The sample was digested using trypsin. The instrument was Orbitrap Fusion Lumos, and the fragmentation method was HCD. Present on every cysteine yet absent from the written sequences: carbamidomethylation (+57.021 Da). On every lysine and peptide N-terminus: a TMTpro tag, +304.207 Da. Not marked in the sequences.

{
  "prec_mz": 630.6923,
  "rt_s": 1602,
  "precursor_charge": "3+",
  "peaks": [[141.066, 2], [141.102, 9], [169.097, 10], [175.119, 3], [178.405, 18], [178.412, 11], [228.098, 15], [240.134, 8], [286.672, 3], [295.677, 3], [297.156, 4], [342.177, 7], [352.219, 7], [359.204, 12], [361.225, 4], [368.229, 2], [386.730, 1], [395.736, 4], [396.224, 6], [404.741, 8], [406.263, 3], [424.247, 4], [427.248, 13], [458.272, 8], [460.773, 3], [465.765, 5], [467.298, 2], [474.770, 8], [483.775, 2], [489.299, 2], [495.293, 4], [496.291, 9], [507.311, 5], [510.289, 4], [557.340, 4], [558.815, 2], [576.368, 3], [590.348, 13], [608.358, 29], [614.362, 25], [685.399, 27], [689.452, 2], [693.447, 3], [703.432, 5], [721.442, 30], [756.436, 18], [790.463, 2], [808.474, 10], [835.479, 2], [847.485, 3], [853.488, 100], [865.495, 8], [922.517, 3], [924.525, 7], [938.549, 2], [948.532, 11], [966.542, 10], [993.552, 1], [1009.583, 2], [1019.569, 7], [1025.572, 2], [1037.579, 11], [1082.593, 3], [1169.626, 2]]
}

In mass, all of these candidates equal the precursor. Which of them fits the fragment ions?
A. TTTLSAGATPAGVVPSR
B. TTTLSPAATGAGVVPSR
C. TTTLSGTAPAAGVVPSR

C, peptide TTTLSGTAPAAGVVPSR. b and y ion matches: 13 for A, 13 for B and 21 for C.

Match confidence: confident, 99%
Matched peaks:
  141.102 internal AP-CO
  169.097 internal AP
  175.119 y1
  240.134 internal APA
  297.156 internal PAAG
  342.177 y3-NH3
  359.204 y3
  396.224 internal PAAGV
  406.263 b1
  427.248 y9(2+)
  458.272 y4
  489.299 b2-H2O
  495.293 internal PAAGVV
  507.311 b2
  557.340 y5
  590.348 b3-H2O
  608.358 b3
  614.362 y6
  685.399 y7
  693.447 a4
  703.432 b4-H2O
  721.442 b4
  756.436 y8
  790.463 b5-H2O
  808.474 b5
  835.479 y9-H2O
  847.485 b6-H2O
  853.488 y9
  865.495 b6
  924.525 y10
  938.549 a7
  948.532 b7-H2O
  966.542 b7
  1009.583 a8
  1019.569 b8-H2O
  1025.572 y11
  1037.579 b8
  1082.593 y12
  1169.626 y13